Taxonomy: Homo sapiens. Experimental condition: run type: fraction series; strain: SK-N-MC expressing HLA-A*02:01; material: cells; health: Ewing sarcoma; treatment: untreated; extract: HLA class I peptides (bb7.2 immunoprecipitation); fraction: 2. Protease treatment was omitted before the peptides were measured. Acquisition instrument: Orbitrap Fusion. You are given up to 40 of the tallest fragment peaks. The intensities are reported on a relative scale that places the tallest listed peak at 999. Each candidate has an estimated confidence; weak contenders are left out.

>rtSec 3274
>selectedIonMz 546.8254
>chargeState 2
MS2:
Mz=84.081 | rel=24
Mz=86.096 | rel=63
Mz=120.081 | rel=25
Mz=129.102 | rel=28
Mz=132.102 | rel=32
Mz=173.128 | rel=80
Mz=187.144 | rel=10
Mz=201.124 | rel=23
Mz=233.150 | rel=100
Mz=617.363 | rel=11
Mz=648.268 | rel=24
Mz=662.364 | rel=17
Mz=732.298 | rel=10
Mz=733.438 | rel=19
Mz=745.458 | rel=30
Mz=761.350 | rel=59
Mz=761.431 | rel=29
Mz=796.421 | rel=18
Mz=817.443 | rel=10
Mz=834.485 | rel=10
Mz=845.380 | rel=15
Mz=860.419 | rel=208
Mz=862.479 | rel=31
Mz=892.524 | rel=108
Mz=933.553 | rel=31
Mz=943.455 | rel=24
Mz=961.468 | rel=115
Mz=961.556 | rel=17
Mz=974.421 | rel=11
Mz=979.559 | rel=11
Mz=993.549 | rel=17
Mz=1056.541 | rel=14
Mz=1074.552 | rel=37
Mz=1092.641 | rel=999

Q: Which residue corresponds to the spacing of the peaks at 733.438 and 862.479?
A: The gap comes to 129.041. The residue that fits is glutamate (E), residue mass 129.043.

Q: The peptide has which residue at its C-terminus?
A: L/I (leucine or isoleucine).

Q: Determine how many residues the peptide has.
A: 9 residues.

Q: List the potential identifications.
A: SLFKRTEVL
Posterior probability: 0.98

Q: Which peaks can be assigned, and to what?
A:
| m/z | ion |
|---|---|
| 84.081 | imm K-NH3 |
| 86.096 | imm L/I |
| 120.081 | imm F |
| 132.102 | y1 |
| 173.128 | a2 |
| 201.124 | b2 |
| 617.363 | y5 |
| 733.438 | b6 |
| 745.458 | y6 |
| 834.485 | a7 |
| 862.479 | b7 |
| 892.524 | y7 |
| 933.553 | a8 |
| 961.556 | b8 |
| 1092.641 | precursor |
Likely co-fragmented peptide: KM[Oxidation]QEDLVTL (2+), giving y2 233.150, b5 648.268, b6 761.350, b7 860.419, b8 961.468